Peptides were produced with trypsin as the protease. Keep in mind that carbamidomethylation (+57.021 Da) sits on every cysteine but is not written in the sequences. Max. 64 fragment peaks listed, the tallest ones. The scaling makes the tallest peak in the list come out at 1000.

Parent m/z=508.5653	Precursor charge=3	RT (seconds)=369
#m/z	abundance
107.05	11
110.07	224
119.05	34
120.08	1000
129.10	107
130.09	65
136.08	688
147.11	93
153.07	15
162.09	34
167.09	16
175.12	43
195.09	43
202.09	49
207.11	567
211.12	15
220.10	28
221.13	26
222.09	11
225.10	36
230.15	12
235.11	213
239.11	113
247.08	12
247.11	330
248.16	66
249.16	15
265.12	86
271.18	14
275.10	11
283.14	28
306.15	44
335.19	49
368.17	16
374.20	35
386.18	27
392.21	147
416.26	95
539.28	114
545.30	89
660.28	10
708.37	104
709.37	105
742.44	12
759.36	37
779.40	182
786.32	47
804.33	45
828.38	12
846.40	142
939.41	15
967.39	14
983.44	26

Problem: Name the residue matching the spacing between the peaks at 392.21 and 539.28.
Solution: Taking the difference yields 147.07, in agreement with phenylalanine (F), residue mass 147.07.

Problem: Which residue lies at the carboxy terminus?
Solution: The residue is lysine (K).

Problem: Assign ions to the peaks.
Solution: 110.07 -> Imm-H; 120.08 -> Imm-F; 129.10 -> y1-H2O; 130.09 -> y1-NH3; 136.08 -> Imm-Y; 147.11 -> y1; 211.12 -> int. TH-CO; 225.10 -> int. HS; 230.15 -> y2-H2O; 239.11 -> int. TH; 248.16 -> y2; 265.12 -> a2; 275.10 -> b2-H2O; 335.19 -> y3; 368.17 -> int. FTH-H2O; 374.20 -> y4-H2O; 386.18 -> int. FTH; 392.21 -> y4; 539.28 -> y5; 660.28 -> b5-H2O; 759.36 -> y7; 804.33 -> b7-H2O; 828.38 -> y8-H2O; 846.40 -> y8; 967.39 -> b8-H2O

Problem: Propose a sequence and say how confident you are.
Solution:
#1 EYFTHSGYFGSTK (almost certain)
Apparently also in the isolation window: SFAYEGALR (2+, m/z 507.26): 175.12 -> y1; 235.11 -> b2; 306.15 -> b3; 416.26 -> y4; 545.30 -> y5; 708.37 -> y6; 779.40 -> y7